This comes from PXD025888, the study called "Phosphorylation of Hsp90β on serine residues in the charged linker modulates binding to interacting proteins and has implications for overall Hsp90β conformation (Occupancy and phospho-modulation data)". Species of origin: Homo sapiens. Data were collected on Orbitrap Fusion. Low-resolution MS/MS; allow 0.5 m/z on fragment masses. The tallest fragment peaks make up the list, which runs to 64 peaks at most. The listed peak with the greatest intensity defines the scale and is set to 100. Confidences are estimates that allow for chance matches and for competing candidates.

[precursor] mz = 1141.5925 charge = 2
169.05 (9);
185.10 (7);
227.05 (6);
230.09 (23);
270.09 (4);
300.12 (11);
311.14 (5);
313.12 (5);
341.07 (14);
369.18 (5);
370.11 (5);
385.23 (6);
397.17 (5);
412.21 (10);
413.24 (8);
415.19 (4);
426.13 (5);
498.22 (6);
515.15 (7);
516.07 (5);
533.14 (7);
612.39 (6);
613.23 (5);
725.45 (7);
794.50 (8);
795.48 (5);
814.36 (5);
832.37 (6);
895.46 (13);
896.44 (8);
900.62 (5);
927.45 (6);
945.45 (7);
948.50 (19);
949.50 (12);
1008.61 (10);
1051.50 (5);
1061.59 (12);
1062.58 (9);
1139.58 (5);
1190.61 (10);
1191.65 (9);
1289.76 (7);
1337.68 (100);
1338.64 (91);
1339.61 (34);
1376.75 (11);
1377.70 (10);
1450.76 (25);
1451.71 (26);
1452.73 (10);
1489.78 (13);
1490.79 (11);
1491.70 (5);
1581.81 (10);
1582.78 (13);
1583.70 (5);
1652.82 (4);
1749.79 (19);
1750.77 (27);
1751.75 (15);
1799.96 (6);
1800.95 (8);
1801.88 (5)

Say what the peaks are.
185.10: y1
230.09: b2
313.12: b3-H2O
341.07: y3
412.21: y4
515.15: b5-H2O
533.14: b5
725.45: y7
814.36: b8-H2O
832.37: b8
895.46: y9
896.44: y9 iso1
927.45: b9-H2O
945.45: b9
1008.61: y10
1139.58: y11
1337.68: y13
1338.64: y13 iso1
1450.76: y14
1451.71: y14 iso1
1581.81: y15
1749.79: y17

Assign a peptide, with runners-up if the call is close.
TQTSDPAMLPTMIGLLAEAGVR[+10.0083] 99%

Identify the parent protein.
D-3-phosphoglycerate dehydrogenase (PHGDH, O43175), residues 470 to 491.

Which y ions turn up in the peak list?
y1, y3, y4, y7, y9, y10, y11, y13, y14, y15 and y17.

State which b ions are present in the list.
b2, b5, b8 and b9.

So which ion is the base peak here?
That's y13 at m/z 1337.68, in other words the last 13 residues (PTMIGLLAEAGVR), charge 1+.